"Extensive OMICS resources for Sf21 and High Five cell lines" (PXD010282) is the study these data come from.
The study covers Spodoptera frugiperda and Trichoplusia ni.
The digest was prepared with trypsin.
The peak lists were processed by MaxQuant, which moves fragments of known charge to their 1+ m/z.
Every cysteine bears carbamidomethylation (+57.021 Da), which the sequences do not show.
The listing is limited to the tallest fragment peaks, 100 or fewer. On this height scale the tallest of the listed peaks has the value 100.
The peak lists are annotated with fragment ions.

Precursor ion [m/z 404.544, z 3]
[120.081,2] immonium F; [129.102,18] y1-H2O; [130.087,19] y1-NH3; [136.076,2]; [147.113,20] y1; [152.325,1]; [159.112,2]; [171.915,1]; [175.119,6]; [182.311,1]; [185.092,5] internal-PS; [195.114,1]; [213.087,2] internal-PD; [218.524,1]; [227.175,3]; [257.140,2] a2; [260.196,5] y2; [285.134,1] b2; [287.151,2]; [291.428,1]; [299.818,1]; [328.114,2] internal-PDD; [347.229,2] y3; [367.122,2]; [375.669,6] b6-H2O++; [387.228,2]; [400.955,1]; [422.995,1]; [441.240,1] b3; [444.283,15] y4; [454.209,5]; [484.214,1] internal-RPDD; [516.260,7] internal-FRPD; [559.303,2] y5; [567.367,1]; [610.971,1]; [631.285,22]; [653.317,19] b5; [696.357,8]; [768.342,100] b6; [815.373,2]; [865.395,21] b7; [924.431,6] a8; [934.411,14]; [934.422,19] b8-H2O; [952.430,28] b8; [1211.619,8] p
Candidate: HFRPDDPSIK
Assignment confidence: 0.99
Mods: none
Calculated monoisotopic mass: 1210.6095 Da
Cleavages seen: 7 of 9
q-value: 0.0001
Observed mass: 1210.610 Da